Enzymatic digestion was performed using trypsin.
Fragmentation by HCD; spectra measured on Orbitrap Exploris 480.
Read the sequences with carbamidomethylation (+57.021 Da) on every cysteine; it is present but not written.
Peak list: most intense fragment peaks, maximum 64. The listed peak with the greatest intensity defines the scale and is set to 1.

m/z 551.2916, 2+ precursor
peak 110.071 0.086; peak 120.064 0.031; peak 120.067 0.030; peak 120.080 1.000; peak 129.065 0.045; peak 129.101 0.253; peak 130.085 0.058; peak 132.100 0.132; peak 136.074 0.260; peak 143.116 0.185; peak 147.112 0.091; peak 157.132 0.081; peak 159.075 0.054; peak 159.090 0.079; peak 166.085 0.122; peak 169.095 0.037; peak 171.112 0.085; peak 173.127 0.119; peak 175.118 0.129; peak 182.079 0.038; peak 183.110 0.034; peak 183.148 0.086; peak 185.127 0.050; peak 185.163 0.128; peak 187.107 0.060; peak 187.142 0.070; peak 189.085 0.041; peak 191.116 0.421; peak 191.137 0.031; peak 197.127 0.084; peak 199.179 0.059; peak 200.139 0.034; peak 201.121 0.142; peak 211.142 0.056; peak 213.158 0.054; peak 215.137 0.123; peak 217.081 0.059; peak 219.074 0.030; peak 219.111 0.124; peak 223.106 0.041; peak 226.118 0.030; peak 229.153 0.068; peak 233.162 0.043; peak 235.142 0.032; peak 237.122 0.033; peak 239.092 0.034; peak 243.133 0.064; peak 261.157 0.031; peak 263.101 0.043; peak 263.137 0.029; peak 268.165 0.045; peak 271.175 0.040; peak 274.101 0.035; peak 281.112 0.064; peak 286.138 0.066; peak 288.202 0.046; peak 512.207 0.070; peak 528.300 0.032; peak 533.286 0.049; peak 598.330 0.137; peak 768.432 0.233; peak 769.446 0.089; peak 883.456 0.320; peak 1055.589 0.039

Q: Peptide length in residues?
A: It contains 9 residues.

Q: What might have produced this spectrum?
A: AFDGLYFLR
Match confidence: high, 98%
Close rivals: none found

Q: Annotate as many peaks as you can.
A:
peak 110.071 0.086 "unassigned"; peak 120.064 0.031 "unassigned"; peak 120.067 0.030 "unassigned"; peak 120.080 1.000 "immonium F"; peak 129.065 0.045 "unassigned"; peak 129.101 0.253 "unassigned"; peak 130.085 0.058 "unassigned"; peak 132.100 0.132 "unassigned"; peak 136.074 0.260 "immonium Y"; peak 143.116 0.185 "internal GL-CO"; peak 147.112 0.091 "unassigned"; peak 157.132 0.081 "unassigned"; peak 159.075 0.054 "unassigned"; peak 159.090 0.079 "unassigned"; peak 166.085 0.122 "unassigned"; peak 169.095 0.037 "unassigned"; peak 171.112 0.085 "internal GL"; peak 173.127 0.119 "unassigned"; peak 175.118 0.129 "y1"; peak 182.079 0.038 "unassigned"; peak 183.110 0.034 "unassigned"; peak 183.148 0.086 "unassigned"; peak 185.127 0.050 "unassigned"; peak 185.163 0.128 "unassigned"; peak 187.107 0.060 "unassigned"; peak 187.142 0.070 "unassigned"; peak 189.085 0.041 "unassigned"; peak 191.116 0.421 "a2"; peak 191.137 0.031 "unassigned"; peak 197.127 0.084 "unassigned"; peak 199.179 0.059 "unassigned"; peak 200.139 0.034 "unassigned"; peak 201.121 0.142 "unassigned"; peak 211.142 0.056 "unassigned"; peak 213.158 0.054 "unassigned"; peak 215.137 0.123 "unassigned"; peak 217.081 0.059 "unassigned"; peak 219.074 0.030 "unassigned"; peak 219.111 0.124 "b2"; peak 223.106 0.041 "unassigned"; peak 226.118 0.030 "unassigned"; peak 229.153 0.068 "unassigned"; peak 233.162 0.043 "internal FL-CO"; peak 235.142 0.032 "unassigned"; peak 237.122 0.033 "unassigned"; peak 239.092 0.034 "unassigned"; peak 243.133 0.064 "unassigned"; peak 261.157 0.031 "internal FL"; peak 263.101 0.043 "internal FD"; peak 263.137 0.029 "unassigned"; peak 268.165 0.045 "unassigned"; peak 271.175 0.040 "y2-NH3"; peak 274.101 0.035 "unassigned"; peak 281.112 0.064 "unassigned"; peak 286.138 0.066 "internal DGL"; peak 288.202 0.046 "y2"; peak 512.207 0.070 "unassigned"; peak 528.300 0.032 "unassigned"; peak 533.286 0.049 "unassigned"; peak 598.330 0.137 "y4"; peak 768.432 0.233 "y6"; peak 769.446 0.089 "unassigned"; peak 883.456 0.320 "y7"; peak 1055.589 0.039 "unassigned"

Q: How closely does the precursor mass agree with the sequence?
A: Error +2.9 ppm vs. calculated m/z 551.2900.

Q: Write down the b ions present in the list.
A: b2.

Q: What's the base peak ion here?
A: m/z 120.080 is assigned as immonium F, that is, the immonium ion of phenylalanine.

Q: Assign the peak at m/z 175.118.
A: Ion: y1. m/z: 175.118. Corresponds to the last residue (R), charge 1+.